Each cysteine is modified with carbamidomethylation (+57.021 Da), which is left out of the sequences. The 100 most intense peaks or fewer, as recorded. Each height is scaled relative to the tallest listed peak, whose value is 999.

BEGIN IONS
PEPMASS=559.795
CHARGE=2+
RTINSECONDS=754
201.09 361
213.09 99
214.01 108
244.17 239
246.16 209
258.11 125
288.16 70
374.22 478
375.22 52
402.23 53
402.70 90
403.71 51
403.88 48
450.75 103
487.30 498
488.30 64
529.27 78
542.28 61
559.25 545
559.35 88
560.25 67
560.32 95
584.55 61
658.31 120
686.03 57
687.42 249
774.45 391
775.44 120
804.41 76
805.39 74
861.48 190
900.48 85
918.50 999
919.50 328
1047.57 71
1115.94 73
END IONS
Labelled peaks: y2 = 246.16 | y3 = 374.22 | y4 = 487.30 | y5 = 687.42 | y6 = 774.45 | y7 = 861.48 | y8 = 918.50 | b2 = 201.09 | b3 = 258.11 | y8-18 = 900.48 | y8-18(2+) = 450.75 | internal-SK[Lactyl] = 288.16 | y3 13C = 375.22 | y4 13C = 488.30 | y6 13C = 775.44 | y8 13C = 919.50
Possible peptides:
1) AEGSSK[Lactyl]IQAR: moderate, 75%
2) another sequence or form: very weak, 25%

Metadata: The biological material was derived from Homo sapiens. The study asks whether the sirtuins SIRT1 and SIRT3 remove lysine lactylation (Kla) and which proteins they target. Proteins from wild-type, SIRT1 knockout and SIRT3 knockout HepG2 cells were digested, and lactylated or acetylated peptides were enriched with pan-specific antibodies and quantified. Recorded for this sample: strain: HepG2; material: cells; health: hepatoblastoma; genotype: SIRT1 knockout; extract: lysine lactylation peptide enrichment (pan anti-Kla). Proteolytic enzyme: trypsin. The fragmentation method was HCD, and the measurements were made on Q Exactive HF.